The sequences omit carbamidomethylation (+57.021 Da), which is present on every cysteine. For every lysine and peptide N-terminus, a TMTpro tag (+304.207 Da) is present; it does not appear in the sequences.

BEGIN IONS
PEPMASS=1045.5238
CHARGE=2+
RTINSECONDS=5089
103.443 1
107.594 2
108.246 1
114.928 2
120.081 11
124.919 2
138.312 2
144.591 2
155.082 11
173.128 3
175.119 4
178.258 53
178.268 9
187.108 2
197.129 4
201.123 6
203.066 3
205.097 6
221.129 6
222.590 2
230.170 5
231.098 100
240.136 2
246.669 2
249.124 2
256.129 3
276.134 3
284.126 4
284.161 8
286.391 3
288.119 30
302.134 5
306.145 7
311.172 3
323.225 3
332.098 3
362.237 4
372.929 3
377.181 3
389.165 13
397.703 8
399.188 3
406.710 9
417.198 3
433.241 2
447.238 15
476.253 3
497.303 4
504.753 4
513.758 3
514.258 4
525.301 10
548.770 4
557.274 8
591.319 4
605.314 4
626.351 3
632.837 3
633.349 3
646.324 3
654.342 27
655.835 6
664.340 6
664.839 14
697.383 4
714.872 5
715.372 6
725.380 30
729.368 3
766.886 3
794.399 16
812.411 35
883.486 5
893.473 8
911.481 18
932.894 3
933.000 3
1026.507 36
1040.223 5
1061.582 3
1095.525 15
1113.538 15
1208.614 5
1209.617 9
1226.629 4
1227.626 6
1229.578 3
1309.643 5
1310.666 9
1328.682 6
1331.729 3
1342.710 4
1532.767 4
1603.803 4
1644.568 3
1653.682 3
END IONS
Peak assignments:
m/z 231.098: y2+ +PD
m/z 288.119: y3+ +G
m/z 389.165: y4+ +T
m/z 362.237: b1+ +G
m/z 525.301: b2+ +Y
m/z 654.342: b3+ +E
m/z 725.380: b4+ +A
m/z 812.411: b5+ +S
m/z 911.481: b6+ +V
m/z 1026.507: b7+ +D
m/z 1113.538: b8+ +S
m/z 1226.629: b9+ +L
m/z 794.399: b5-H2O+
m/z 893.473: b6-H2O+
m/z 1095.525: b8-H2O+
m/z 1208.614: b9-H2O+
m/z 497.303: a2+
m/z 626.351: a3+
m/z 697.383: a4+
m/z 883.486: a6+
m/z 155.082: internal-GP
m/z 173.128: internal-SL-CO
m/z 187.108: internal-SV
m/z 201.123: internal-SL
m/z 203.066: internal-DS
m/z 205.097: internal-FG
m/z 221.129: internal-TF-CO
m/z 249.124: internal-TF
m/z 256.129: internal-TGP
m/z 276.134: internal-FGA
m/z 284.126: internal-SVD-H2O
m/z 302.134: internal-SVD
m/z 306.145: internal-TFG
m/z 377.181: internal-TFGA
m/z 417.198: internal-DSLT
m/z 120.081: imm. F
m/z 1227.626: b9+ isotope
Best hit: GYEASVDSLTFGAVTGPD
ID confidence: confident
Formula: C86[13C]7H141N19[15N]2O33
Calculated mass: 2089.0176 Da
Explained intensity: 61%
Backbone bonds with an ion: 12 of 17
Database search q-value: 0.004
Source protein: Protein-glutamine gamma-glutamyltransferase 2 (Tgm2, P21981)
Organism: Mus musculus
Neutral mass: 2089.033 Da
Specificity: one end was not made by the enzyme
Order taken from the database: T10-V14, P17-D18

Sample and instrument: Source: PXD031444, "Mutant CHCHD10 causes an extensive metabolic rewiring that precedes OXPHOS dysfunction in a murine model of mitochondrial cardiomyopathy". The sample is from Mus musculus. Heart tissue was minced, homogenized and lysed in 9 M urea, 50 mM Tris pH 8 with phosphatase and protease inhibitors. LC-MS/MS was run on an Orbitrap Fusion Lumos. Conditions of this sample: material: heart. The protein sample was treated with trypsin for digestion. Peptides were fragmented with HCD and the spectra were recorded on Orbitrap Fusion Lumos.